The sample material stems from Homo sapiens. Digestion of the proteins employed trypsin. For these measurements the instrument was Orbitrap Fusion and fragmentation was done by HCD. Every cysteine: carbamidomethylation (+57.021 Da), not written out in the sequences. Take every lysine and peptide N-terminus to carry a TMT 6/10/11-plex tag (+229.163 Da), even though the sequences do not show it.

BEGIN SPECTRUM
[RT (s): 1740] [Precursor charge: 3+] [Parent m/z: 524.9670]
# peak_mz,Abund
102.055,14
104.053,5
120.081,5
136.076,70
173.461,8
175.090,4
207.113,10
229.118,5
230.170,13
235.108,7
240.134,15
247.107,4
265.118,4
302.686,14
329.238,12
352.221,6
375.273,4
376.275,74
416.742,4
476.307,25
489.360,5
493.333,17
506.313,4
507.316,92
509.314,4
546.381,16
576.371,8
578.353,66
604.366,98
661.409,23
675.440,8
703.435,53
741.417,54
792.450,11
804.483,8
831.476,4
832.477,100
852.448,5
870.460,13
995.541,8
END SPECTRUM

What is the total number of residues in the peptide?
9 residues long.

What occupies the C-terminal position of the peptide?
K = lysine.

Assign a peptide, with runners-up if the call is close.
VFQVEYAMK - 99%

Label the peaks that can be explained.
102.06  imm E
104.05  imm M
120.08  imm F
136.08  imm Y
207.11  int YA-CO
229.12  int VE
230.17  intact tag
235.11  int YA
329.24  b1
376.28  y1
476.31  b2
507.32  y2
576.37  a3
578.35  y3
604.37  b3
675.44  a4
703.44  b4
741.42  y4
804.48  a5
832.48  b5
852.45  y5-H2O
870.46  y5
995.54  b6

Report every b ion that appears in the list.
b1, b2, b3, b4, b5 and b6.

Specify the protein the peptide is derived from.
Proteasome subunit alpha type-3 (PSMA3, P25788), residues 21 to 29.

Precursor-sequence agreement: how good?
By calculation the m/z is 524.9669, which means an error of +0.3 ppm.

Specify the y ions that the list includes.
y1, y2, y3, y4 and y5.